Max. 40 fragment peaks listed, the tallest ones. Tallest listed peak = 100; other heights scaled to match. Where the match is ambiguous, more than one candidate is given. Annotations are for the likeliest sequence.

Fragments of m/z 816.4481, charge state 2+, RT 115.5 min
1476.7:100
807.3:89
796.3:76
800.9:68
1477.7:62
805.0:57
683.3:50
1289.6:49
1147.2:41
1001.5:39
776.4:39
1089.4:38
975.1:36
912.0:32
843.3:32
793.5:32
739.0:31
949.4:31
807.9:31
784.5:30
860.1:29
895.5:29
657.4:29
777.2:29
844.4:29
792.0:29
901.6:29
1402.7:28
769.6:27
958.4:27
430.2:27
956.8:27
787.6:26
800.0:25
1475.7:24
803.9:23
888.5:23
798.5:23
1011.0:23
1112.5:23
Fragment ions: 683.3 -> y3 | 1089.4 -> y6 | 1289.6 -> y8 | 430.2 -> b2 | 657.4 -> b4 | 949.4 -> b6 | 958.4 -> y5-NH3 | 807.3 -> p-H2O++
Candidate sequences:
1. [+229.1629]-LSLNYEC[+57.0215]FK[+229.1629] (98%)
Chemical formula: C69[13C]8H120N14[15N]2O20S
Mass error: +1.3 ppm
From protein: E3 ubiquitin-protein ligase listerin (LTN1, O94822)
Protein's organism: Homo sapiens
Observed mass: 1630.882 Da
Order taken from the database: Y5-E6, C7-K9

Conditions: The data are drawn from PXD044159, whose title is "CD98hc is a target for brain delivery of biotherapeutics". organism=Homo sapiens. The digesting enzyme was trypsin. Recorded with CID fragmentation (instrument: Orbitrap Fusion). MS2 resolution: low (0.5 m/z tolerance).